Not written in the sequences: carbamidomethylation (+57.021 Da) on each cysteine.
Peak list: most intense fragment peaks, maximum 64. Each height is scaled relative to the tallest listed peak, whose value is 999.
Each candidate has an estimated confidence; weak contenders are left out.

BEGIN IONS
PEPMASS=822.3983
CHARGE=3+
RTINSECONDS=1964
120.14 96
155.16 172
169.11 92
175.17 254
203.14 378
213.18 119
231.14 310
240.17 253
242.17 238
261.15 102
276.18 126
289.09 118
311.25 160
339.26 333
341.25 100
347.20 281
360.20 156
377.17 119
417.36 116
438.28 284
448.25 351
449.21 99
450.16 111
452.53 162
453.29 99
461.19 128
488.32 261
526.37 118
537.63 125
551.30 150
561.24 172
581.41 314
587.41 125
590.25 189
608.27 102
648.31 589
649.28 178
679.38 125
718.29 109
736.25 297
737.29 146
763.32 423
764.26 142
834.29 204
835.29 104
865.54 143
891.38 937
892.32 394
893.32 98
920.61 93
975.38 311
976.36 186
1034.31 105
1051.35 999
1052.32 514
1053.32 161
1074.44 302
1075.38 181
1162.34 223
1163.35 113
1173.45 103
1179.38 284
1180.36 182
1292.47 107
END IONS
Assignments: 175.17: y1 | 347.20: y3 | 448.25: y4 | 561.24: y5 | 648.31: y6 | 763.32: y7 | 834.29: y8 | 891.38: y9 | 1051.35: y10 | 526.37: y10 2+ | 1179.38: y11 | 1292.47: y12 | 865.54: y17 2+ | 231.14: b2 | 360.20: b3 | 461.19: b4 | 608.27: b5 | 736.25: b6 | 975.38: b9 | 1074.44: b10 | 1173.45: b11 | 587.41: b11 2+ | 1034.31: y10-NH3 | 581.41: y11-H2O 2+ | 718.29: b6-H2O | 203.14: a2 | 590.25: y11 2+ or b5-H2O | 120.14: Imm-F | 449.21: y4 isotope | 649.28: y6 isotope | 737.29: b6 isotope | 764.26: y7 isotope | 835.29: y8 isotope | 892.32: y9 isotope | 976.36: b9 isotope | 1052.32: y10 isotope | 1075.38: b10 isotope | 1180.36: y11 isotope
Putative IDs: {"VMETFQPAAVVLQCGADSLTGDR": "99%"}
PTMs: only the fixed ones
Chemical formula: C104H169N29O36S2
Calculated mass: 2464.1726 Da
Mass error: +0.2 ppm
Bonds covered: 18 of 22
Stretches of unproven order: V1-M2, P7-A9, G21-D22

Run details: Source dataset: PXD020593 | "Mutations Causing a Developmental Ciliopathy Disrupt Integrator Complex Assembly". Organisms in this study: Drosophila melanogaster and Homo sapiens. Cleavage enzyme: trypsin. Source instrument: Orbitrap Fusion. Low-resolution MS/MS; allow 0.5 m/z on fragment masses.